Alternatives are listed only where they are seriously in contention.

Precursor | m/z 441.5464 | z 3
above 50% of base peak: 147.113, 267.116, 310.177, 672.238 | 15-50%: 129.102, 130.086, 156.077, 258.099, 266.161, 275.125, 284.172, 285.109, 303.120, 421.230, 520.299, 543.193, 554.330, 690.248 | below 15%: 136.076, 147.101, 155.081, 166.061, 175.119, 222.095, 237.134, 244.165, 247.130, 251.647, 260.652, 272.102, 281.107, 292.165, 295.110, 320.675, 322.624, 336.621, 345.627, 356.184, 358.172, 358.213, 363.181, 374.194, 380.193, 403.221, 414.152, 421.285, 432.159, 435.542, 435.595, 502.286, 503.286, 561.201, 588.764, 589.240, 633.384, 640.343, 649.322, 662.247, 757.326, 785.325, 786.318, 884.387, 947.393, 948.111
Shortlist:
  (+27.99)-HHEEEIVHHK 85%
  something unlisted 15%
Mods: formylation on the N-terminus | Precursor mass error: +0.8 ppm | Bonds covered: 9 of 9 | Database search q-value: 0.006 | Order not fixed by the main ion series: none
Labelled peaks: 129.102 is y1-18 | 130.086 is y1-17 | 147.113 is y1 | 166.061 is b1 | 237.134 is int VH | 260.652 is y4(2+) | 266.161 is y2-18 | 272.102 is b4-18(2+) | 275.125 is a2 | 281.107 is b4(2+) | 284.172 is y2 | 285.109 is b2-18 | 303.120 is b2 | 336.621 is b5-18(2+) | 345.627 is b5(2+) | 374.194 is int VHH | 403.221 is y3-18 | 414.152 is b3-18 | 421.230 is y3 | 432.159 is b3 | 435.542 is parent-18(3+) | 502.286 is y4-18 | 520.299 is y4 | 543.193 is b4-18 | 561.201 is b4 | 588.764 is b9(2+) | 633.384 is y5 | 672.238 is b5-18 | 690.248 is b5 | 785.325 is b6-18 | 884.387 is b7-18

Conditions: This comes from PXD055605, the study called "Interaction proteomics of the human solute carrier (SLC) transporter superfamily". The biological source of the sample is Homo sapiens. Experimental condition: strain: HEK 293 Jump In T-REx; material: cells; genotype: overexpression of strep-HA-tagged SLC15A3; treatment: doxycycline induction; dose: 1 µg/mL doxycycline; time: 24 h induction; medium: high-glucose DMEM with 10% FBS; extract: StrepTactin affinity purification. Protease used: trypsin. The fragmentation method was HCD, and the measurements were made on Q Exactive.